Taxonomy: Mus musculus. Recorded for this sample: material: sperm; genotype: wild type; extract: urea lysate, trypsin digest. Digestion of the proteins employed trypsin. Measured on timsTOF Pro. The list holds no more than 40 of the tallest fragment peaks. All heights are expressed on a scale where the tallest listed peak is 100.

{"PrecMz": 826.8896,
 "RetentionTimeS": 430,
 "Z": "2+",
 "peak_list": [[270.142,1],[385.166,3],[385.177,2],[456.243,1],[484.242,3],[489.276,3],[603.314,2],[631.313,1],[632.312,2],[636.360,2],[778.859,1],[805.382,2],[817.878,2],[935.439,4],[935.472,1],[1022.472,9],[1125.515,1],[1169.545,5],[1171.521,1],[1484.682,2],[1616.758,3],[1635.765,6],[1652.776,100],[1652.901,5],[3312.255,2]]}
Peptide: PATDVFSSTEEGEKR
Conf.: 99%
From protein: 26S proteasome non-ATPase regulatory subunit 12 (Psmd12, Q9D8W5); Protein's organism: Mus musculus; Stretches of unproven order: P1-A2, T9-E11, G12-R15
Identified fragments: 270.142 = b3 | 385.177 = b4 | 456.243 = a5 | 484.242 = b5 | 489.276 = y4 | 603.314 = a6 | 631.313 = b6 | 805.382 = b8 | 817.878 = prec-H2O(2+) | 935.439 = y8 | 1022.472 = y9 | 1169.545 = y10 | 1484.682 = y13 | 1652.776 = prec